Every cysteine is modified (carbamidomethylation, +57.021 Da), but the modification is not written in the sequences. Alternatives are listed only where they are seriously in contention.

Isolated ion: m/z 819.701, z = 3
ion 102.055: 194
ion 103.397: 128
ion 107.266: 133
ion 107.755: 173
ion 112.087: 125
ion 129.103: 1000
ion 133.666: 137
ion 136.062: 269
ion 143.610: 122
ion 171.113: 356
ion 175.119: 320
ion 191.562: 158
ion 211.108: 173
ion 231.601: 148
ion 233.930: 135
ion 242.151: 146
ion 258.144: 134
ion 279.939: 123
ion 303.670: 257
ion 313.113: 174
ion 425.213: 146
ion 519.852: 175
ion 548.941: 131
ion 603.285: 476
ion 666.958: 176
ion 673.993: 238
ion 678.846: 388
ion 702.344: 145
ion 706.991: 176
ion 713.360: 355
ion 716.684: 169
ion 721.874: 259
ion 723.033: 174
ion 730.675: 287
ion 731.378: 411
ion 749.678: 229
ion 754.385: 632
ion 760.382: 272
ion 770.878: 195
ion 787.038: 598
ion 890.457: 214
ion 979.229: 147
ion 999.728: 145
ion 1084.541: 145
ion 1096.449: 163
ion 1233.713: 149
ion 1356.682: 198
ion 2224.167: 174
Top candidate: not identified

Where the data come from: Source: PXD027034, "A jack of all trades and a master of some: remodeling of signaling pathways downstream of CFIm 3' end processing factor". Source species: Homo sapiens. Conditions of this sample: material: cultured cells (cell line). Instrument used: Q Exactive HF.